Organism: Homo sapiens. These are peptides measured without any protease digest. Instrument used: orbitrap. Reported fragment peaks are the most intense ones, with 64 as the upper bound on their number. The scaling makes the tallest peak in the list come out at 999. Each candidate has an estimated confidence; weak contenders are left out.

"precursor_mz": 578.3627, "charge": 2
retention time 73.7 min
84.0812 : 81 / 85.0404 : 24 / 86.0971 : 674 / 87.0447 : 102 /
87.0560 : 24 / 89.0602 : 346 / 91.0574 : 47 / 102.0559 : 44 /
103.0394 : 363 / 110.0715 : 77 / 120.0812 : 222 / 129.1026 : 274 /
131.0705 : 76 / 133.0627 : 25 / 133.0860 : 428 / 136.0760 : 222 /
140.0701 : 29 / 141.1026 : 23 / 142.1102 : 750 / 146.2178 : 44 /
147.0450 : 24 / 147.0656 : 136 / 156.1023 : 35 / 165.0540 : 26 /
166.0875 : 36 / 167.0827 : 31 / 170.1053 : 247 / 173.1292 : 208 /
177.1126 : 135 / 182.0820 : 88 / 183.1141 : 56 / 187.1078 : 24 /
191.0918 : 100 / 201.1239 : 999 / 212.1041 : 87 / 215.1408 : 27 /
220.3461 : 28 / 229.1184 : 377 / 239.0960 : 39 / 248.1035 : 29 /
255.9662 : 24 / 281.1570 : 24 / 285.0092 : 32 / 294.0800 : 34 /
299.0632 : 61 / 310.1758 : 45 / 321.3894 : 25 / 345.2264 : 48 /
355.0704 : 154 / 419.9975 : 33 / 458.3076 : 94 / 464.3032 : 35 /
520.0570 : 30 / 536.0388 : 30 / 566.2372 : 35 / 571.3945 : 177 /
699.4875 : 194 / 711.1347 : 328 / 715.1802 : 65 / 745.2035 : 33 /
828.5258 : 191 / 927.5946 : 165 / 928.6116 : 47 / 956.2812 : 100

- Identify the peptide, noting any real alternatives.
  EVVEKLIRGL
How sure: 0.90

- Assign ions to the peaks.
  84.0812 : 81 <immonium K-NH3> / 85.0404 : 24 <unassigned> / 86.0971 : 674 <immonium L/I> / 87.0447 : 102 <unassigned> /
87.0560 : 24 <unassigned> / 89.0602 : 346 <unassigned> / 91.0574 : 47 <unassigned> / 102.0559 : 44 <a1> /
103.0394 : 363 <unassigned> / 110.0715 : 77 <unassigned> / 120.0812 : 222 <unassigned> / 129.1026 : 274 <unassigned> /
131.0705 : 76 <unassigned> / 133.0627 : 25 <unassigned> / 133.0860 : 428 <unassigned> / 136.0760 : 222 <unassigned> /
140.0701 : 29 <unassigned> / 141.1026 : 23 <unassigned> / 142.1102 : 750 <unassigned> / 146.2178 : 44 <unassigned> /
147.0450 : 24 <unassigned> / 147.0656 : 136 <unassigned> / 156.1023 : 35 <unassigned> / 165.0540 : 26 <unassigned> /
166.0875 : 36 <unassigned> / 167.0827 : 31 <unassigned> / 170.1053 : 247 <unassigned> / 173.1292 : 208 <unassigned> /
177.1126 : 135 <unassigned> / 182.0820 : 88 <unassigned> / 183.1141 : 56 <unassigned> / 187.1078 : 24 <unassigned> /
191.0918 : 100 <unassigned> / 201.1239 : 999 <a2> / 212.1041 : 87 <unassigned> / 215.1408 : 27 <unassigned> /
220.3461 : 28 <unassigned> / 229.1184 : 377 <b2> / 239.0960 : 39 <unassigned> / 248.1035 : 29 <unassigned> /
255.9662 : 24 <unassigned> / 281.1570 : 24 <unassigned> / 285.0092 : 32 <unassigned> / 294.0800 : 34 <unassigned> /
299.0632 : 61 <unassigned> / 310.1758 : 45 <b3-H2O> / 321.3894 : 25 <unassigned> / 345.2264 : 48 <y3> /
355.0704 : 154 <unassigned> / 419.9975 : 33 <unassigned> / 458.3076 : 94 <y4> / 464.3032 : 35 <y8²⁺> /
520.0570 : 30 <unassigned> / 536.0388 : 30 <unassigned> / 566.2372 : 35 <unassigned> / 571.3945 : 177 <y5> /
699.4875 : 194 <y6> / 711.1347 : 328 <unassigned> / 715.1802 : 65 <unassigned> / 745.2035 : 33 <unassigned> /
828.5258 : 191 <y7> / 927.5946 : 165 <y8> / 928.6116 : 47 <unassigned> / 956.2812 : 100 <unassigned>

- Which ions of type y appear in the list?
  y3, y4, y5, y6, y7 and y8.

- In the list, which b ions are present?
  b2.